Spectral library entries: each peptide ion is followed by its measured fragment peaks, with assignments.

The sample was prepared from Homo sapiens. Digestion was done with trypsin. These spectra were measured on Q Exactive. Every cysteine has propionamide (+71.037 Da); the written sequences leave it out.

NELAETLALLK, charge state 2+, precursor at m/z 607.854
60.045  16
69.070  11
72.081  310
74.061  28 Imm-T
84.045  40 Imm-E-H2O
84.081  70 Imm-K-NH3
86.097  999 Imm-L/I
87.056  83 a1
88.040  103
97.437  32
98.060  52
101.071  35
102.055  110 Imm-E
104.053  39
109.102  11
110.071  80
115.087  175
120.081  188
129.102  138 y1-H2O
130.086  58 y1-NH3
136.076  125
139.123  154
143.081  276
143.118  29
147.058  39
147.113  123 y1
157.133  31
171.149  31
173.128  35
175.118  32
183.149  18
185.055  31
185.128  50
185.164  34
187.144  16
197.128  44
199.071  57
201.123  38
204.134  59
215.102  17
215.139  34
216.098  174 a2
225.122  15
226.082  85 b2-H2O
228.134  15
234.144  13
239.211  33
240.134  29
242.149  71
243.111  17
243.133  10
244.093  213 b2
244.165  19
249.122  12
254.149  16
258.143  18
260.195  36 y2
261.158  37
284.122  11 internal-AET-H2O
286.139  48
298.139  15
298.212  11 internal-LAL
302.132  16 internal-AET
314.171  34 internal-ELA
315.128  10
317.175  37
319.160  56
328.165  11
340.148  35 b3-NH3
357.176  232 b3
373.280  34 y3
382.233  13
415.217  15 internal-LAET
428.212  50 b4
444.319  18 y4
457.509  11
476.257  21
486.255  13
581.325  11
586.326  12
620.311  12
657.344  15
658.451  15 y6
674.342  65
787.419  15
788.470  16
857.135  13
858.526  25 y8
1240.352  17
ID confidence: almost certain, 99%

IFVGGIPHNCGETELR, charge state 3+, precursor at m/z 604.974
60.045  39
69.070  23
70.980  22
72.081  148 Imm-V
74.060  12 Imm-T
84.045  20 Imm-E-H2O
84.081  42
86.097  999 Imm-L/I
87.055  15 Imm-N
101.071  46
102.037  17
102.055  12 Imm-E
104.016  49
105.066  85
110.071  106 Imm-H
115.050  56 internal-GG
120.081  298 Imm-F
129.066  17
129.102  74 internal-VG-CO
130.086  34
131.118  85
136.075  92
139.123  103
147.058  21
147.112  79
157.060  24
157.096  14 internal-VG
159.091  27
166.061  31
170.059  24
173.128  35
175.118  44 y1
187.143  51
189.068  18
197.128  45
200.139  20
201.123  36
207.124  20 internal-PH-CO
214.082  35
214.118  64 internal-VGG
215.139  47
217.064  37
217.082  17
218.150  23
223.108  19
225.123  43
227.103  15
228.134  18 internal-GGI
233.164  345 a2
234.090  159
235.118  99 internal-PH
242.149  79
249.158  27
261.159  177 b2
262.085  65
262.137  17
285.227  32
288.202  54 y2
296.196  23
299.206  49
311.171  18
317.217  11
329.182  22
349.162  13 internal-PHN
402.142  12
418.266  14
424.255  19
437.289  40
478.264  65
518.292  16 y4
565.336  17
617.359  10
618.277  11
689.322  12
704.359  11 y6
761.421  11
776.886  20
788.387  19
859.428  18
878.396  13 y7
966.521  20
996.483  72
1076.572  25
1129.502  111 y9
1139.483  93
1172.652  11
1226.553  429 y10
1279.668  41
1392.752  23
1453.677  69 y13
1550.821  38
ID confidence: almost certain, 99%